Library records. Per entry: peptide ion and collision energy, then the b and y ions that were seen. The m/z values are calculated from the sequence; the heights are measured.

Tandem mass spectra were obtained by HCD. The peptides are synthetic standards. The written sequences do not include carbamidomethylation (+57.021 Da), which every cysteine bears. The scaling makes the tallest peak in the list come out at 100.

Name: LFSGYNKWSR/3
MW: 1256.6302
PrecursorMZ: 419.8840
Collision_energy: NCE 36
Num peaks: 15
175.119 46 y1
261.160 3 b2
262.151 48 y2
288.666 5 y4++
345.688 13 y5++
427.219 10 y6++
448.230 100 y3
455.730 17 y7++
499.246 32 y8++
572.780 2 y9++
576.325 69 y4
690.368 90 y5
853.432 19 y6
910.453 44 y7
997.485 34 y8

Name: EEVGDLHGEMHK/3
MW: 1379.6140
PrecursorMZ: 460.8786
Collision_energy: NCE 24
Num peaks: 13
147.113 4 y1
259.092 4 b2
284.172 2 y2
369.671 5 y6++
415.212 1 y3
426.213 16 y7++
483.727 7 y8++
512.237 100 y9++
544.255 1 y4
561.772 52 y10++
601.276 9 y5
626.293 2 y11++
738.335 4 y6

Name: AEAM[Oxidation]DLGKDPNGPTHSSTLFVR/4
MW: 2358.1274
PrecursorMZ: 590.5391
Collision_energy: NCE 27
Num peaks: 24
175.119 4 y1
201.087 34 b2
272.124 5 b3
421.256 3 y3
439.230 3 y12+++
471.581 5 y13+++
473.759 4 y8++
552.622 5 y15+++
571.629 16 y16+++
601.320 9 y11++
609.323 12 y17+++
647.666 23 y18+++
658.341 7 y12++
696.677 24 y19+++
706.868 38 y13++
720.357 100 y20+++
722.420 3 y6
763.371 18 y21+++
764.381 11 y14++
809.452 7 y7
828.429 4 y15++
856.939 8 y16++
947.414 4 b9
970.995 3 y18++

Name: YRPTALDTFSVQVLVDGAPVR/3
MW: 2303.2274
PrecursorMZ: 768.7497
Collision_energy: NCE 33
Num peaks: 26
175.119 35 y1
186.124 8 y3++
320.172 7 b2
371.240 27 y3
442.277 10 y4
459.738 13 b8++
499.299 100 y5
518.272 6 b4
533.272 9 b9++
576.788 12 b10++
589.309 13 b5
614.326 71 y6
690.351 9 b12++
702.393 17 b6
713.394 77 y7
739.886 12 b13++
817.420 35 b7
826.478 86 y8
918.468 27 b8
925.547 40 y9
1053.605 33 y10
1065.536 18 b9
1152.568 24 b10
1239.706 7 y12
1251.637 17 b11
1379.695 19 b12

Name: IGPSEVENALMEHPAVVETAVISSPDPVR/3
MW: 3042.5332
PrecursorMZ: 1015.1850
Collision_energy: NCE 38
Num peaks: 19
171.113 4 b2
175.119 16 y1
268.166 10 b3
371.240 100 y3
484.240 4 b5
583.309 7 b6
583.320 7 y5
670.352 6 y6
757.384 15 y7
870.468 15 y8
897.431 2 b9
969.536 9 y9
1040.573 8 y10
1141.621 8 y11
1270.664 9 y12
1369.732 9 y13
1468.801 4 y14
1539.838 3 y15
1636.891 21 y16

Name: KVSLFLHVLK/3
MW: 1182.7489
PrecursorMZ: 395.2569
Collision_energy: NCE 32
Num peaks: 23
147.113 79 y1
228.171 8 b2
248.666 40 y4++
260.197 39 y2
305.208 10 y5++
315.203 6 b3
359.265 49 y3
378.742 28 y6++
413.253 29 b7++
428.287 21 b4
435.284 14 y7++
462.787 4 b8++
478.800 15 y8++
496.324 85 y4
519.329 3 b9++
528.334 2 y9++
575.355 17 b5
609.408 56 y5
688.439 28 b6
756.477 100 y6
825.498 11 b7
869.561 19 y7
956.593 34 y8

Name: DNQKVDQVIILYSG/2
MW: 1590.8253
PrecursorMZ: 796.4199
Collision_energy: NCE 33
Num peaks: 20
163.071 22 y2
230.077 7 b2
326.135 43 y3
358.136 12 b3
414.696 25 b7++
439.219 8 y4
464.230 94 b8++
486.231 10 b4
520.772 76 b9++
552.303 5 y5
577.314 24 b10++
585.299 26 b5
633.856 1 b11++
700.326 11 b6
738.906 2 y13++
828.385 36 b7
927.453 100 b8
1040.537 79 b9
1153.621 37 b10
1266.705 11 b11

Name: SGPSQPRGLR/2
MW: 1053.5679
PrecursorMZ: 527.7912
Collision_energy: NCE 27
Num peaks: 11
175.119 100 y1
242.114 9 b3
299.693 16 y5++
329.146 9 b4
345.224 26 y3
455.764 34 y8++
457.204 26 b5
484.275 18 y9++
598.378 34 y5
710.358 22 b7
880.464 85 b9

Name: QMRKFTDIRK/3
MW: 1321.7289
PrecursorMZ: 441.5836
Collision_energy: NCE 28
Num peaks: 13
147.113 90 y1
316.690 15 y5++
346.189 25 b5++
390.224 10 y6++
416.298 100 y3
454.226 15 b7++
531.325 51 y4
532.322 29 y8++
544.302 17 b4
588.819 25 b9++
597.842 57 y9++
632.373 56 y5
779.441 17 y6

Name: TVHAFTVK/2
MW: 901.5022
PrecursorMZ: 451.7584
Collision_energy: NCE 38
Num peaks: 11
147.113 100 y1
201.123 28 b2
246.181 24 y2
338.182 30 b3
347.229 22 y3
351.700 54 y6++
409.219 24 b4
494.297 18 y4
556.288 14 b5
565.334 34 y5
702.393 23 y6

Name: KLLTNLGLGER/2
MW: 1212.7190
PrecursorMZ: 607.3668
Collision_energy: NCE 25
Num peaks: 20
175.119 18 y1
242.186 37 b2
304.162 4 y2
355.270 34 b3
361.183 16 y3
456.318 11 b4
474.267 7 y4
486.777 3 y9++
531.289 49 y5
543.319 11 y10++
570.361 5 b5
644.373 19 y6
683.445 17 b6
740.466 3 b7
758.416 29 y7
853.551 8 b8
859.463 63 y8
972.547 100 y9
1039.615 8 b10
1085.631 57 y10

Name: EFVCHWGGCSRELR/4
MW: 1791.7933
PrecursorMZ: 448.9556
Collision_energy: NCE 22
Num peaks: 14
175.119 1 y1
277.118 1 b2
288.203 2 y2
374.182 1 y9+++
410.708 1 y6++
419.868 15 y10+++
439.219 2 y7++
467.730 9 y8++
473.212 100 y11+++
506.235 51 y12+++
555.258 4 y13+++
560.769 14 y9++
629.299 5 y10++
709.314 1 y11++

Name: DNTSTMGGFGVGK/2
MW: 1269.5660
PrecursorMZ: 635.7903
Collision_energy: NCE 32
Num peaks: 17
147.113 11 y1
204.134 67 y2
230.077 91 b2
303.203 15 y3
331.125 31 b3
360.224 38 y4
418.157 2 b4
427.215 1 y9++
507.293 15 y5
519.205 1 b5
521.255 4 y11++
564.314 21 y6
621.336 100 y7
752.376 60 y8
853.424 64 y9
940.456 57 y10
1041.503 27 y11

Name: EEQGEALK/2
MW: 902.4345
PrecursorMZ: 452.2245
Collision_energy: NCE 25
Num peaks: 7
147.113 46 y1
259.092 26 b2
260.197 25 y2
323.182 24 y6++
331.234 47 y3
517.298 100 y5
645.357 41 y6